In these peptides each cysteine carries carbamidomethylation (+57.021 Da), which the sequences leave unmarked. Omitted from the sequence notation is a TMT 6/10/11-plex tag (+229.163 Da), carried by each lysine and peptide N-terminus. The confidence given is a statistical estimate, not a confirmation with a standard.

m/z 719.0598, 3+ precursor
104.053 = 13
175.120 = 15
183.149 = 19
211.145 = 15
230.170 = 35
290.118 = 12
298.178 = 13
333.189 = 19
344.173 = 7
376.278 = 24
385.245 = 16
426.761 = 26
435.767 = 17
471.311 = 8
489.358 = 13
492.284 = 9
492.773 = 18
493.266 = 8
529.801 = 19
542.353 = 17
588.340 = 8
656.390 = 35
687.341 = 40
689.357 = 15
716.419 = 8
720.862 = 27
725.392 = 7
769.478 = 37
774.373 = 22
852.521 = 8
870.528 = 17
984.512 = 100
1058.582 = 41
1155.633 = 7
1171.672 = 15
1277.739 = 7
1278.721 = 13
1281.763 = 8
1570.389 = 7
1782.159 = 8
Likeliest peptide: QLANITMGLPLSPAADSAR
Estimated confidence: 0.99
Not ruled out: none close
Modified residues: only the fixed ones
Monoisotopic mass: 2154.1670 Da
Matched intensity: 65%
Bond coverage: 11 of 18
Taxon: Mus musculus
Measured neutral mass: 2154.158 Da
Order not fixed by the main ion series: Q1-L2, M7-G8, P10-L11, P13-D16, S17-A18
Peak labels: y1+ +R at 175.120, y3+ +SA at 333.189, y7+ at 687.341, y7++ at 344.173, y8+ +S at 774.373, y10+ +PL at 984.512, b2+ +QL at 471.311, b3+ +A at 542.353, b4+ +N at 656.390, b5+ +I at 769.478, b6+ +T at 870.528, b8+ +MG at 1058.582, b9+ +L at 1171.672, b6-H2O+ at 852.521, int LP-CO at 183.149, int LP at 211.145, int TMG at 290.118, int PLS at 298.178, M immonium at 104.053, intact tag at 230.170

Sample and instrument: The sample is from Mus musculus. Sample details: material: brain; tmt mix: wobbler and wild type; fraction: 5. Digest: trypsin. Analysis was carried out on Q Exactive.